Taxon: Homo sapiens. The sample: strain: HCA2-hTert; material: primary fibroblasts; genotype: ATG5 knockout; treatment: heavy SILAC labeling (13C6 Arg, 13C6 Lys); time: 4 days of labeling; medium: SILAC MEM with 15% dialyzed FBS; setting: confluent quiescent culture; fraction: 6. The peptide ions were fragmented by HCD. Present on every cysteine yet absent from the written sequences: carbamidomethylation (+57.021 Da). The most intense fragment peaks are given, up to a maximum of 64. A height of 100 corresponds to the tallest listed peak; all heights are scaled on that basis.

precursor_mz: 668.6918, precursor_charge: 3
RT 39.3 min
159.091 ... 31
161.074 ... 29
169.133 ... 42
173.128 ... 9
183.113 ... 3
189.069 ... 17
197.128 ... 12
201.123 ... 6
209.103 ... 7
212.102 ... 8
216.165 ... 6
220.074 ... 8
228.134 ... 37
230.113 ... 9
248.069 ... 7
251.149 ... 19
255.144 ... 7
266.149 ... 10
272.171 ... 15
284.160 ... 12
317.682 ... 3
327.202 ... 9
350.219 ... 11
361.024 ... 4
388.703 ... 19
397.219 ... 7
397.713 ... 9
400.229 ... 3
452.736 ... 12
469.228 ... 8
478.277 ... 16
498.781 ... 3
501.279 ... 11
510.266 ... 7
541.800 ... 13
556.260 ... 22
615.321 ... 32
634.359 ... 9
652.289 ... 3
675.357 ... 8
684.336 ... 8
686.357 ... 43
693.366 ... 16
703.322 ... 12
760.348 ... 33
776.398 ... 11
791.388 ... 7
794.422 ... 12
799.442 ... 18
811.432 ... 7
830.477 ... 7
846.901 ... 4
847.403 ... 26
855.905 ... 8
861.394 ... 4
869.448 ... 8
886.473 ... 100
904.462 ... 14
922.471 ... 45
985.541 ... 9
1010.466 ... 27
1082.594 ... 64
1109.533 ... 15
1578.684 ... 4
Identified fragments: y2 +PR at 272.171, y3 +Q at 400.229, y4 +T at 501.279, y5 +N at 615.321, y6 +A at 686.357, y7 +L at 799.442, y8 +S at 886.473, y9 +V at 985.541, y10 +P at 1082.594, y10^2 at 541.800, b2 +LH at 251.149, b3 +V at 350.219, b4 +Q at 478.277, b6 +SQ at 693.366, b7 +T at 794.422, b7^2 at 397.713, b8 +Q at 922.471, b9^2 +P at 510.266, y2-NH3 at 255.144, y8-NH3 at 869.448, b6-H2O at 675.357, b7-H2O at 776.398, b7-H2O^2 at 388.703, b8-H2O at 904.462, b8-H2O^2 at 452.736, internal PV-CO at 169.133, internal SL-CO at 173.128, internal SL-H2O at 183.113, internal PV at 197.128, internal SL at 201.123, internal QT-H2O at 212.102, internal VQ at 228.134, internal QT at 230.113, internal PVS-H2O at 266.149, internal PVS at 284.160
Likeliest peptide: LHVQSQTQPVSLANTQPR
Conf.: high
PTMs: none
Matched intensity: 67%
Backbone bonds with an ion: 14 of 17
From protein: Zyxin (ZYX, Q15942)
Measured neutral mass: 2003.054 Da
Order taken from the database: L1-H2, S5-Q6, P17-R18